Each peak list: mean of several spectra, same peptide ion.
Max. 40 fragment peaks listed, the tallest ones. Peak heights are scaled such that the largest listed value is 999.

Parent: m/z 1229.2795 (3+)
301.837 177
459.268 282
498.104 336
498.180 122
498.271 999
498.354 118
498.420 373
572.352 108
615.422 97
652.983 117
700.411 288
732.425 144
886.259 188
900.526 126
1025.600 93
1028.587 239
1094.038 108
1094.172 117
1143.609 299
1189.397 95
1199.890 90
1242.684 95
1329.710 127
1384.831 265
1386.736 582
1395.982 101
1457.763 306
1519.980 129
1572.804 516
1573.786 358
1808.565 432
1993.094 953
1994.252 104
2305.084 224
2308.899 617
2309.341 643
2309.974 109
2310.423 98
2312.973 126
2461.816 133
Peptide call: TTVN[+0.9840]GGTVHFKGEVVNAAC[+57.0215]AVDAGSVDQTVQLGQVR (confidence 70%); alternatively TTVNGGTVHFKGEVVN[+0.9840]AAC[+57.0215]AVDAGSVDQTVQLGQVR (confidence 15%)
From protein: Type-1 fimbrial protein, A chain (fimA, P04128); Organism: Escherichia coli
Assignments for the leading candidate:
| m/z | ion |
|---|---|
| 459.268 | y4 |
| 572.352 | y5 |
| 700.411 | y6 |
| 900.526 | y8 |
| 1028.587 | y9 |
| 1242.684 | y11 |
| 1329.710 | y12 |
| 1386.736 | y13 |
| 1457.763 | y14 |
| 1572.804 | y15 |
| 1573.786 | y15 isotope |

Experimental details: The sample originates from Escherichia coli. The spectra were recorded with HCD fragmentation.